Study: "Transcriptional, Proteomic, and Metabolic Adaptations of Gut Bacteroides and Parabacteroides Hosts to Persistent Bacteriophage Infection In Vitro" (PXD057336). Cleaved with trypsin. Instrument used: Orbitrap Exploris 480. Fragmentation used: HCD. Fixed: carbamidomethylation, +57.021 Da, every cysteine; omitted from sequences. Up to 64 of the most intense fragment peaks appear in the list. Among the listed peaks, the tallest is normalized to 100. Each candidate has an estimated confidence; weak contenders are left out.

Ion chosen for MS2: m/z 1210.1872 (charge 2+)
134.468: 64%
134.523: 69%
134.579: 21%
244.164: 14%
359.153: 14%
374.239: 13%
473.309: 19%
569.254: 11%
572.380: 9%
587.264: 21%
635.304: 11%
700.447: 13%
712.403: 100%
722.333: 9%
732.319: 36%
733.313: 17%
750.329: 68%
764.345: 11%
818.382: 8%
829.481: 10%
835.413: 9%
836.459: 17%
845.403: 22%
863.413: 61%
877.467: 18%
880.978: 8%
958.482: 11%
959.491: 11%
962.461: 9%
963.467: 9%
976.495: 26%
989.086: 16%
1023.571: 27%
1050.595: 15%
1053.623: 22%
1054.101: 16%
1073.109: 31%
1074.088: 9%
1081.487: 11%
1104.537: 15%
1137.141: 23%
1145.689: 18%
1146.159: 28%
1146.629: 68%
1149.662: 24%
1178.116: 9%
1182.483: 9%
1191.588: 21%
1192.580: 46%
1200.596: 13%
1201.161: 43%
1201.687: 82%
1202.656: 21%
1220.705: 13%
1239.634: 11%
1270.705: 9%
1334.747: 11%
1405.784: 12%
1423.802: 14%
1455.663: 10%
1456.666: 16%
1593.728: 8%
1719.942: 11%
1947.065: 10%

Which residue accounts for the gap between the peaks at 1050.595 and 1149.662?
The observed gap, 99.067, agrees with the residue mass of valine (V), 99.068.

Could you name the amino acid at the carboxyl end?
Residue: lysine (K).

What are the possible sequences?
- AIEEPLRQIVANAGKEGAVVVQK (99%)

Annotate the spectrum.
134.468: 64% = none
134.523: 69% = none
134.579: 21% = none
244.164: 14% = none
359.153: 14% = none
374.239: 13% = y3
473.309: 19% = y4
569.254: 11% = none
572.380: 9% = y5
587.264: 21% = none
635.304: 11% = none
700.447: 13% = y7
712.403: 100% = none
722.333: 9% = none
732.319: 36% = none
733.313: 17% = none
750.329: 68% = none
764.345: 11% = none
818.382: 8% = none
829.481: 10% = y8
835.413: 9% = none
836.459: 17% = none
845.403: 22% = none
863.413: 61% = none
877.467: 18% = none
880.978: 8% = none
958.482: 11% = none
959.491: 11% = none
962.461: 9% = none
963.467: 9% = none
976.495: 26% = none
989.086: 16% = y19²⁺
1023.571: 27% = b20²⁺
1050.595: 15% = b9
1053.623: 22% = none
1054.101: 16% = none
1073.109: 31% = b21²⁺
1074.088: 9% = none
1081.487: 11% = none
1104.537: 15% = none
1137.141: 23% = b22²⁺
1145.689: 18% = none
1146.159: 28% = none
1146.629: 68% = none
1149.662: 24% = b10
1178.116: 9% = none
1182.483: 9% = none
1191.588: 21% = none
1192.580: 46% = none
1200.596: 13% = none
1201.161: 43% = none
1201.687: 82% = prec-NH3²⁺
1202.656: 21% = none
1220.705: 13% = b11
1239.634: 11% = none
1270.705: 9% = y13
1334.747: 11% = b12
1405.784: 12% = b13
1423.802: 14% = none
1455.663: 10% = none
1456.666: 16% = none
1593.728: 8% = none
1719.942: 11% = b16
1947.065: 10% = b19

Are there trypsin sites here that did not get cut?
2; cleavage was missed after R7 and K15.

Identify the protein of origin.
Chaperonin GroEL (groL, A0A414L7M1, Bacteroides intestinalis), residues 446 to 468; number of other genes with the same peptide: 1.

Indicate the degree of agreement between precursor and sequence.
The error is +0.2 ppm, given a calculated m/z of 1210.1870.